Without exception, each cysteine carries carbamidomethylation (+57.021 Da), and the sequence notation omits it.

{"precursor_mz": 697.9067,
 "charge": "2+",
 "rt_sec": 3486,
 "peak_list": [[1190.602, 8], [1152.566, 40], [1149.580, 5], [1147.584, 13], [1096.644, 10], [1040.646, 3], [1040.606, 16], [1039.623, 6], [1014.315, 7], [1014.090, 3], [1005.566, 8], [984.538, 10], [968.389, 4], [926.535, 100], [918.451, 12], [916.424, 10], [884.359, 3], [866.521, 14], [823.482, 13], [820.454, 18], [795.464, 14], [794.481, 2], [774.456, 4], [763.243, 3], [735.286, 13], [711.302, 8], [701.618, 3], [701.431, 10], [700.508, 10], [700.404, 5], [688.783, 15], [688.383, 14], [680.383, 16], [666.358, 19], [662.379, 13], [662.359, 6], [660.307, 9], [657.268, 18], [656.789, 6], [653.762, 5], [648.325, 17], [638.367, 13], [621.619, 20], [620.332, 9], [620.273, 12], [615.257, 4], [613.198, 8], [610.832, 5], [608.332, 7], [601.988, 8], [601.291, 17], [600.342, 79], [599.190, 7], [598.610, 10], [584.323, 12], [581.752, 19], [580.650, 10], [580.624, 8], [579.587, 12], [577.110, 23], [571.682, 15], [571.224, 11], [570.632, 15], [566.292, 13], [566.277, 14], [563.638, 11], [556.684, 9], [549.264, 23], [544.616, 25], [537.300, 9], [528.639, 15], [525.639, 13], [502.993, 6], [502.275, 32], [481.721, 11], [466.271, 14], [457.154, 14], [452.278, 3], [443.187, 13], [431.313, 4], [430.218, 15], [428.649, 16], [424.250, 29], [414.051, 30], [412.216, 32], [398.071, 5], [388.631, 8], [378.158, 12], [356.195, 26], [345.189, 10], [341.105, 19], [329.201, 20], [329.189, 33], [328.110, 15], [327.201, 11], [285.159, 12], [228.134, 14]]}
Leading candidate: LANGINIVVATPGR
Probability: 0.90
Lower-ranked matches: none found
Modified residues: none; Monoisotopic mass: 1393.8041 Da; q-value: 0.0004; Neutral mass: 1393.799 Da
Annotation: y9 at 926.535 | y6 at 600.342 | y3 at 329.189 | b4 at 356.195 | b8 at 795.464 | b6-NH3 at 566.292 | int(NIV) at 327.201 | y11 at 1096.644 | y10 at 1039.623 | y8-H2O at 794.481

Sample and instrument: Source organism: Bos taurus. Enzymatic digestion was performed using trypsin. Instrument = timsTOF.